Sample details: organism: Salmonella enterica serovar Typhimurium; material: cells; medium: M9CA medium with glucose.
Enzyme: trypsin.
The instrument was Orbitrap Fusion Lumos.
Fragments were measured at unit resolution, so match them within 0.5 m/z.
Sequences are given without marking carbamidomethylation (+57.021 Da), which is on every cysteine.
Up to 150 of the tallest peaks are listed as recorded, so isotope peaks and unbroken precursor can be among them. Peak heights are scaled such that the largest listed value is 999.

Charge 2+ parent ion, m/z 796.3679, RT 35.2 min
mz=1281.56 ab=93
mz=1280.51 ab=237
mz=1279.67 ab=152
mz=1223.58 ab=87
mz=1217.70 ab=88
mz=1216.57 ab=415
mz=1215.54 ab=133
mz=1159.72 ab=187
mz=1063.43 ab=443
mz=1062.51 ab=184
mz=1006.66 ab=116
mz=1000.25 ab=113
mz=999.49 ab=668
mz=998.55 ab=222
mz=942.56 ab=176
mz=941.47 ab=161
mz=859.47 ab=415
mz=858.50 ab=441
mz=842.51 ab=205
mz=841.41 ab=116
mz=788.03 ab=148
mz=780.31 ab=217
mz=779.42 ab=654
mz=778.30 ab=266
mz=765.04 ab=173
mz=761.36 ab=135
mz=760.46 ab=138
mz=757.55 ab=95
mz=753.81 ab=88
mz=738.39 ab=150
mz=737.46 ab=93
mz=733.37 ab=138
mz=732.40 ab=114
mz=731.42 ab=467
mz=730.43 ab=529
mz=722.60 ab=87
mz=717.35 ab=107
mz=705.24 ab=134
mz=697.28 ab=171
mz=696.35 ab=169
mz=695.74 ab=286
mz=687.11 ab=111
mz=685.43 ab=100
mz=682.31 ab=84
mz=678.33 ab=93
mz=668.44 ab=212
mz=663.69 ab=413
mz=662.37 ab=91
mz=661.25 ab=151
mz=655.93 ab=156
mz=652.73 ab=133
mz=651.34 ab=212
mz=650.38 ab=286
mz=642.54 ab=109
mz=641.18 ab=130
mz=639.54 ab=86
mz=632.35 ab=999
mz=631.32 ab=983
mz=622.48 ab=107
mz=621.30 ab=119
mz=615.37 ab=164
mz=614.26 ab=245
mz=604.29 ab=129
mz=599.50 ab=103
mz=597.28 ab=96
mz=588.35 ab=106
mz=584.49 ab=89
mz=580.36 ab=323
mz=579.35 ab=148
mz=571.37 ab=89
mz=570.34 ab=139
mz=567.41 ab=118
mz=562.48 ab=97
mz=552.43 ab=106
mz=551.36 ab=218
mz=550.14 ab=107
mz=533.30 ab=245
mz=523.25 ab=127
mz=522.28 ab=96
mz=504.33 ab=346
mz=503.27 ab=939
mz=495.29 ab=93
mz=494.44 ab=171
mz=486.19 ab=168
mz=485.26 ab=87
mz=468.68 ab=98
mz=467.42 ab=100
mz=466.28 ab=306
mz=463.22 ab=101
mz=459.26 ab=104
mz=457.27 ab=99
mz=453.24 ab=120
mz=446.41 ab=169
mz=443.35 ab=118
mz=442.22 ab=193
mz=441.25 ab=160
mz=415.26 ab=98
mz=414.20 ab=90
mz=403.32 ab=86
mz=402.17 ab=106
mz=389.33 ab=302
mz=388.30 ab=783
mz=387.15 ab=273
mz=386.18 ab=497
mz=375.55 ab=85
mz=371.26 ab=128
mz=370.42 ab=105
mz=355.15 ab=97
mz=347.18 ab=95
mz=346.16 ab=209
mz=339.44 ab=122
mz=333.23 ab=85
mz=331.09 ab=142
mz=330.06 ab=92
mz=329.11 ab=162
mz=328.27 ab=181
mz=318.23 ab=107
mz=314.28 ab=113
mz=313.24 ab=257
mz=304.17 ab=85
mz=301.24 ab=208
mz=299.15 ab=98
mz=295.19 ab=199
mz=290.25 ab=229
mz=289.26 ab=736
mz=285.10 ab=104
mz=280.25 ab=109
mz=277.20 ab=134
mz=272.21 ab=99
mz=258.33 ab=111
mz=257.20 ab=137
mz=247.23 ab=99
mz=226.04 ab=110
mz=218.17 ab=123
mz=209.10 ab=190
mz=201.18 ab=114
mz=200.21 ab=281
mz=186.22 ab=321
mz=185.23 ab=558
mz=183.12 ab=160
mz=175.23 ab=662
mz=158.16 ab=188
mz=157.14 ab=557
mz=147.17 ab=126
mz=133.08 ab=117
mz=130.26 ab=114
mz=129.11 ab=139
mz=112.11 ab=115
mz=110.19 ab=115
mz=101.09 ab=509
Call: IAQGCGM[Oxidation]QVQDVNR
Confidence: firm
Alternative assignments: none
Modified residues: oxidation on M7
Mass error: -1.9 ppm
Cleavages seen: 10 of 13
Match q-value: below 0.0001
Residues the ladder does not order: I1-A2, G4-C5, G6-M7
Assigned peaks: a2 at 157.14, y1 at 175.23, b2 at 185.23, y2-NH3 at 272.21, y2 at 289.26, b3-H2O at 295.19, b3 at 313.24, y3-NH3 at 371.26, y3 at 388.30, y4-H2O at 485.26, y4 at 503.27, y4 isotope at 504.33, b6-NH3 at 570.34, y5 at 631.32, b7-NH3 at 717.35, y6 at 730.43, y7 at 858.50, y9 at 1062.51, y11 at 1279.67